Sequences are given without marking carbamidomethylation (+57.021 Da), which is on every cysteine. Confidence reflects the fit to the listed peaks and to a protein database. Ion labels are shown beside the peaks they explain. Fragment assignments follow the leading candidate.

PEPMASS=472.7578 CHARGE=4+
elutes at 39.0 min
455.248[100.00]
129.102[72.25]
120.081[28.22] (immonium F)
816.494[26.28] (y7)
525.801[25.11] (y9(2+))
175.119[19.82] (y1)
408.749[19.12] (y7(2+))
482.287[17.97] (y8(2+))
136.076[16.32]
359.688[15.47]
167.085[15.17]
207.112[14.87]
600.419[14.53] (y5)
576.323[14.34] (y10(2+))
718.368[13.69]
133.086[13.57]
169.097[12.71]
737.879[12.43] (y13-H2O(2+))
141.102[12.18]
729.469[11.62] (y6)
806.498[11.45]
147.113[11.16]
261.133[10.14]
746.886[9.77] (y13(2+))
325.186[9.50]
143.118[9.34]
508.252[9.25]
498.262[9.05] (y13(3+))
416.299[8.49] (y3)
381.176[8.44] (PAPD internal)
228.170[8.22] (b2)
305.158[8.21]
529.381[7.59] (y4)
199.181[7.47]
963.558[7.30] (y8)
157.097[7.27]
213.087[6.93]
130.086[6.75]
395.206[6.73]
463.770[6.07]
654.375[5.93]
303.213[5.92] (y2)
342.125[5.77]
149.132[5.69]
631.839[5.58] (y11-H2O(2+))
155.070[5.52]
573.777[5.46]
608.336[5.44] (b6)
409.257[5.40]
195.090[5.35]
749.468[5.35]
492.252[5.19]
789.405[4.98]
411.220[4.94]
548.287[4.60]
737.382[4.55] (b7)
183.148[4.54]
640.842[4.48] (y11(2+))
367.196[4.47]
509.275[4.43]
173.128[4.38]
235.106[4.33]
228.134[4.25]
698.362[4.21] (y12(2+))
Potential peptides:
  VKPAPDETSFSEALLKR	99%
Elemental formula: C84H138N22O27
Calculated monoisotopic mass: 1887.0102 Da
Precursor mass error: -4.3 ppm
Explained intensity: 36%
Protein: Interleukin enhancer-binding factor 2 (ILF2, Q12905)
Position in protein: 44-60
Order not fixed by the main ion series: V1-K2, P3-A4

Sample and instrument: Sample: Homo sapiens. Protein digestion was performed with trypsin. Fragmentation: HCD; instrument: Orbitrap Fusion Lumos.